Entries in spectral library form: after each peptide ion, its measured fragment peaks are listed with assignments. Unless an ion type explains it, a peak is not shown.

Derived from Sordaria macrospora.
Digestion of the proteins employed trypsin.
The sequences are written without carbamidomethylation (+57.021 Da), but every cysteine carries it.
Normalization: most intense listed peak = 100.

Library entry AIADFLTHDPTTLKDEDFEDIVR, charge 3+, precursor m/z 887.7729
185.1284 31 b2
253.0927 9 internal HD
334.1387 8 internal ADF
354.1402 12 internal THD
371.1913 10 b4
387.2709 23 y3
502.2989 8 y4
518.2597 13 b5
631.3467 9 b6
778.4092 40 y6
893.4338 25 y7
984.4775 42 b9
1022.4841 32 y8
1137.5071 100 y9
1247.5911 8 y10-H2O
1265.6003 74 y10
1378.6910 20 y11
1659.8087 9 y14-H2O
1677.8303 94 y14
1792.8423 15 y15
1929.9127 45 y16
2030.9644 65 b18
Conf.: 99%

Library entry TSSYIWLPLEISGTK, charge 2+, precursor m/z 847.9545
136.0758 9 immonium Y
159.0915 6 immonium W
171.0763 3 b2-H2O
189.0868 6 b2
223.1070 5 internal SY-CO
251.1025 6 internal SY
258.1084 19 b3-H2O
276.1182 6 b3
300.1697 5 internal IW
320.1234 4 internal SSY-H2O
338.1353 3 internal SSY
340.1863 9 internal PLE
392.2131 10 y4
411.1873 8 a4
421.1706 20 b4-H2O
439.1816 8 b4
453.2712 8 internal LPLE
505.2993 9 y5
524.2708 6 a5
534.2554 7 b5-H2O
552.2646 5 b5
634.3436 6 y6
720.3303 3 b6-H2O
738.3486 5 b6
826.4593 5 y8-H2O
844.4777 100 y8
851.4252 3 b7
957.5558 30 y9
1126.6174 4 y10-NH3
1143.6398 47 y10
1256.7317 5 y11
Conf.: 99%